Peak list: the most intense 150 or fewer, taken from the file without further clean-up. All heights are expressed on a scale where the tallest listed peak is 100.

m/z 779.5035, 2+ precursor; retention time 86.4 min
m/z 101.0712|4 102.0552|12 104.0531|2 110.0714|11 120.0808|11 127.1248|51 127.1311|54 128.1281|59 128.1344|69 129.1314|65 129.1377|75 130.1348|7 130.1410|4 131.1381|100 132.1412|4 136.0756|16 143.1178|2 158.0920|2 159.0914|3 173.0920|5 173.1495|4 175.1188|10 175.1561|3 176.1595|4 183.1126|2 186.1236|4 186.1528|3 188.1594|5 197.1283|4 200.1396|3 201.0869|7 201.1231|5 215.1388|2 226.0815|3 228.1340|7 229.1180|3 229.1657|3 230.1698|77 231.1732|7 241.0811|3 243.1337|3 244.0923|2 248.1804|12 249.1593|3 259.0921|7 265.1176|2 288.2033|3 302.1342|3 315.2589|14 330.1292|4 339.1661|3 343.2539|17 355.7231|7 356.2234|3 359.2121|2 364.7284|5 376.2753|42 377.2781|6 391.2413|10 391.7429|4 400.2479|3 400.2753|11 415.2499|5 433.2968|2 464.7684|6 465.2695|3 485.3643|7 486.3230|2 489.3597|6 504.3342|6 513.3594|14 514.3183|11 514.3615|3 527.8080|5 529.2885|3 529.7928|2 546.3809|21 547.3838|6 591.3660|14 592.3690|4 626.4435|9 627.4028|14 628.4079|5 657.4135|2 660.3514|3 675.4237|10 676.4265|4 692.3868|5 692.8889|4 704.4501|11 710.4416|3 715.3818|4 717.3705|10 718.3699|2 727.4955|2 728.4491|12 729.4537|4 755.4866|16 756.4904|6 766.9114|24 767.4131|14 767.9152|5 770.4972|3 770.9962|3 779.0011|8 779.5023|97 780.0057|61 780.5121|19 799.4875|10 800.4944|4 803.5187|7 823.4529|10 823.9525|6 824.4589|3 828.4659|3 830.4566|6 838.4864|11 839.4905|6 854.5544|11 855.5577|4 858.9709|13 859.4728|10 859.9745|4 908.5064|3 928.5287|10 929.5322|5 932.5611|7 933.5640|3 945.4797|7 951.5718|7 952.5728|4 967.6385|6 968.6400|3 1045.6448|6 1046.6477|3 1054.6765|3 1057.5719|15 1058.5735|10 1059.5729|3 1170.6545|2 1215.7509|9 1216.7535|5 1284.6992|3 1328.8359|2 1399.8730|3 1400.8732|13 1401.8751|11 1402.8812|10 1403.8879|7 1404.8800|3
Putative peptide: (tmt)-IGLLEVLSQK(tmt) 99%
PTMs: a TMT 6/10/11-plex tag on the N-terminus and a TMT 6/10/11-plex tag on K10
Calculated mass: 1556.9907 Da
Mass error: +1.1 ppm
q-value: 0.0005
Precursor neutral mass: 1556.992 Da
Peaks accounted for: [(376.2753, "y1+ +K(tmt)"), (504.3342, "y2+ +Q"), (591.3660, "y3+ +S"), (704.4501, "y4+ +L"), (803.5187, "y5+ +V"), (932.5611, "y6+ +E"), (1045.6448, "y7+ +L"), (1215.7509, "y9+ +GL"), (343.2539, "b1+ +(tmt)-I"), (400.2753, "b2+ +G"), (513.3594, "b3+ +L"), (626.4435, "b4+ +L"), (755.4866, "b5+ +E"), (854.5544, "b6+ +V"), (967.6385, "b7+ +L"), (1054.6765, "b8+ +S"), (486.3230, "y2-H2O+"), (514.3183, "y7-H2O++"), (315.2589, "a1+"), (485.3643, "a3+"), (727.4955, "a5+"), (770.4972, "prec-H2O++"), (770.9962, "prec-NH3++"), (779.5023, "prec++"), (101.0712, "Imm-Q"), (102.0552, "Imm-E"), (230.1698, "whole tag"), (127.1248, "tag reporter"), (127.1311, "tag reporter"), (128.1281, "tag reporter"), (128.1344, "tag reporter"), (129.1314, "tag reporter"), (129.1377, "tag reporter"), (130.1348, "tag reporter"), (130.1410, "tag reporter"), (131.1381, "tag reporter"), (132.1412, "tag reporter iso1"), (231.1732, "whole tag iso1"), (377.2781, "y1+ iso1"), (514.3615, "b3+ iso1"), (592.3690, "y3+ iso1"), (756.4904, "b5+ iso1"), (780.0057, "prec++ iso1"), (780.5121, "prec++ iso2"), (855.5577, "b6+ iso1"), (933.5640, "y6+ iso1"), (968.6400, "b7+ iso1"), (1046.6477, "y7+ iso1"), (1216.7535, "y9+ iso1")]

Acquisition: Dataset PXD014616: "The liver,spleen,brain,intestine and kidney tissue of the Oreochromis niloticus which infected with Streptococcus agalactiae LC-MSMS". Source organism: Oreochromis niloticus niloticus. Nile tilapia were infected with a virulent Streptococcus agalactiae strain (HN016) or its attenuated passage-derived strain (YM001), alongside uninfected controls, to study how the pathogen causes acute meningitis. Host tissues were analysed by TMT-labelled quantitative proteomics with high-pH peptide fractionation. The peptides result from digestion with trypsin. Measured on Q Exactive (HCD).